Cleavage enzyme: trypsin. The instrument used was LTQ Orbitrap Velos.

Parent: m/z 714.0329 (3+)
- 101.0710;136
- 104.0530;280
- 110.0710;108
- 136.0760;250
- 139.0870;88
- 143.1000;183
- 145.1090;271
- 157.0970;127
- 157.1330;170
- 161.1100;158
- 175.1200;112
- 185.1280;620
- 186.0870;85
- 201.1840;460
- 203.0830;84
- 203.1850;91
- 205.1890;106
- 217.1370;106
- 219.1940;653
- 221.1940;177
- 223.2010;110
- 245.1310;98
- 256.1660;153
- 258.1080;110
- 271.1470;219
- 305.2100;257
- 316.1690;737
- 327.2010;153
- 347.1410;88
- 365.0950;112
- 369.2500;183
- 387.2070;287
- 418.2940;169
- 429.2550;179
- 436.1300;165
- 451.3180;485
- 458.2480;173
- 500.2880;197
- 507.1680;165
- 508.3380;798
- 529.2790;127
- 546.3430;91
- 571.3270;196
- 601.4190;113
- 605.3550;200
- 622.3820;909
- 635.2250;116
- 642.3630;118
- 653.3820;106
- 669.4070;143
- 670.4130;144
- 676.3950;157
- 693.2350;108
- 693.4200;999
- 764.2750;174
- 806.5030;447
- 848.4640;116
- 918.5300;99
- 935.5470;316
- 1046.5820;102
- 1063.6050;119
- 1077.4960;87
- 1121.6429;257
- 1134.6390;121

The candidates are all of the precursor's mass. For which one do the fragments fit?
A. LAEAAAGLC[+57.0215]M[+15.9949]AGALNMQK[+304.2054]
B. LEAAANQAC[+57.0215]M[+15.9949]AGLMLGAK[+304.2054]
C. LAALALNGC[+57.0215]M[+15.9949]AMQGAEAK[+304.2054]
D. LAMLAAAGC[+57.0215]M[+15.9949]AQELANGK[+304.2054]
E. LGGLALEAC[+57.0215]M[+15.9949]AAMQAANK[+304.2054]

D: LAMLAAAGC[+57.0215]M[+15.9949]AQELANGK[+304.2054].

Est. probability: 0.99
Labelled peaks:
  451.3180 y1
  508.3380 y2
  622.3820 y3
  693.4200 y4
  806.5030 y5
  935.5470 y6
  1063.6050 y7
  1134.6390 y8
  185.1280 b2
  316.1690 b3
  429.2550 b4
  500.2880 b5
  571.3270 b6
  642.3630 b7
  1077.4960 b11
  605.3550 y3-NH3
  676.3950 y4-NH3
  1046.5820 y7-NH3
  157.1330 a2
  186.0870 int. AN
  203.0830 int. AM
  217.1370 int. ML-CO
  245.1310 int. ML
  256.1660 int. LAA
  258.1080 int. QE
  327.2010 int. LAAA
  347.1410 int. M[+15.9949]AQ
  365.0950 int. GC[+57.0215]M[+15.9949]
  387.2070 int. AMLA
  436.1300 int. AGC[+57.0215]M[+15.9949]
  507.1680 int. C[+57.0215]M[+15.9949]AQ
  101.0710 imm. Q
  104.0530 imm. M
  305.2100 whole tag